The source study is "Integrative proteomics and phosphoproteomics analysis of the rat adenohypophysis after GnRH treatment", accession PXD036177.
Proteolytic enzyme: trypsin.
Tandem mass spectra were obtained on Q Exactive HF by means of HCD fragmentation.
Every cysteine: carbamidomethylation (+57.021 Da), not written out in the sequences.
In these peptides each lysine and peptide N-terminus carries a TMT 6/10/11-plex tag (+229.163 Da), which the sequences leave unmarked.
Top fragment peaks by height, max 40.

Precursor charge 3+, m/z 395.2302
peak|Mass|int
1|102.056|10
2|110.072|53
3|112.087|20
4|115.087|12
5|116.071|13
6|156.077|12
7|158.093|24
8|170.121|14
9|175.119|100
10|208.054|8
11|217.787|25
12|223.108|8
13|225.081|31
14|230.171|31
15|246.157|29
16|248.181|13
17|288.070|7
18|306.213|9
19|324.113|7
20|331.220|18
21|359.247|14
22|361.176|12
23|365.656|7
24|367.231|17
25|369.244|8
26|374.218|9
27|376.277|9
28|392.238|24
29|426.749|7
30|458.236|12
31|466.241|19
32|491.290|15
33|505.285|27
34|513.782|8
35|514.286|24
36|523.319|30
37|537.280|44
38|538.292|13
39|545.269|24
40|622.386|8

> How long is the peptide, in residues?
The peptide is 9 residues long.

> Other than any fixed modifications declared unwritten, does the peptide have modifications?
Negative.

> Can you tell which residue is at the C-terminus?
R, that is, arginine.

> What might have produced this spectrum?
RPGVSGPER
Confidence in the match: 99%
Also possible: nothing close

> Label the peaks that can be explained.
immonium E	102.06
immonium R-NH3	112.09
y(1)-NH3	158.09
y(1)	175.12
whole tag	230.17
b(6)²⁺	392.24
y(4)	458.24
b(8)²⁺	505.29
b(3)-NH3	523.32
y(5)	545.27
b(4)-NH3	622.39

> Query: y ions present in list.
y1, y4 and y5.

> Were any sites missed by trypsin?
None present.

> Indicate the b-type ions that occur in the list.
b6 and b8.

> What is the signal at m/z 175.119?
m/z 175.119 is due to y(1), that is, the last residue (R), charge 1+.